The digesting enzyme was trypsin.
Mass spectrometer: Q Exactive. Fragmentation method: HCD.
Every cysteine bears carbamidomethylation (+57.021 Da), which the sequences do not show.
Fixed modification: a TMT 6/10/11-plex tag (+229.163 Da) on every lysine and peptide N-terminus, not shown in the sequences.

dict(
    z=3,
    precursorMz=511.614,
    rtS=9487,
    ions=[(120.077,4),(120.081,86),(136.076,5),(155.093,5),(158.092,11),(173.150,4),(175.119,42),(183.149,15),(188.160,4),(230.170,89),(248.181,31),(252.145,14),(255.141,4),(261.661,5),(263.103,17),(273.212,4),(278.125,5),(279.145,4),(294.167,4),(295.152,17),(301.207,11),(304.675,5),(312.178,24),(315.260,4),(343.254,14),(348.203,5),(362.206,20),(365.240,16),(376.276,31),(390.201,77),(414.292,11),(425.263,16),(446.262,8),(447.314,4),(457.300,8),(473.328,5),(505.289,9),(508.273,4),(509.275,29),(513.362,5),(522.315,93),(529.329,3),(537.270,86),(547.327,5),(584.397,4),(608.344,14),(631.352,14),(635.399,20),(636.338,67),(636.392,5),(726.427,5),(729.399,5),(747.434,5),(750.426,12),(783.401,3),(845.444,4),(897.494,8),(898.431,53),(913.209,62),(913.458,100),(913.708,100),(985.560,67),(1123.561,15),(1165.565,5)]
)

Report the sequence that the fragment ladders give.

Neutral precursor mass: 1531.820 Da, from m/z 511.614 at charge 3+.

y series, C-terminal end first, starting from the mass of water plus a proton (19.018):
y1 175.119: +156.101 = R
y2 312.178: +137.059 = H
y3 425.263: +113.085 = L/I
y4 522.315: +97.052 = P
y5 635.399: +113.084 = L/I
y6 750.426: +115.027 = D
y7 897.494: +147.068 = F
From the last y ion to the whole peptide (MH+): 635.33 = an open gap

Take a proton (1.007) as the start and read the b series from the N-terminus:
b1 390.201: +389.194 = C(+57.02) with the terminal +229.16
b2 537.270: +147.069 = F
b3 636.338: +99.068 = V
b4 783.401: +147.063 = F
b5 898.431: +115.030 = D

For the matched peptide, CFVFDLPIHR, the calculated mass is 1531.817 Da. These steps cannot tell L from I.

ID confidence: 99%
Fragment matches: 120.081 (imm F), 158.092 (y1-17), 175.119 (y1), 230.170 (intact tag), 261.661 (y4^2), 263.103 (FD internal), 294.167 (y2-18), 295.152 (y2-17), 312.178 (y2), 348.203 (PIH internal), 362.206 (a1), 390.201 (b1), 425.263 (y3), 505.289 (y4-17), 509.275 (a2), 522.315 (y4), 537.270 (b2), 608.344 (a3), 635.399 (y5), 636.338 (b3), 750.426 (y6), 783.401 (b4), 897.494 (y7), 898.431 (b5)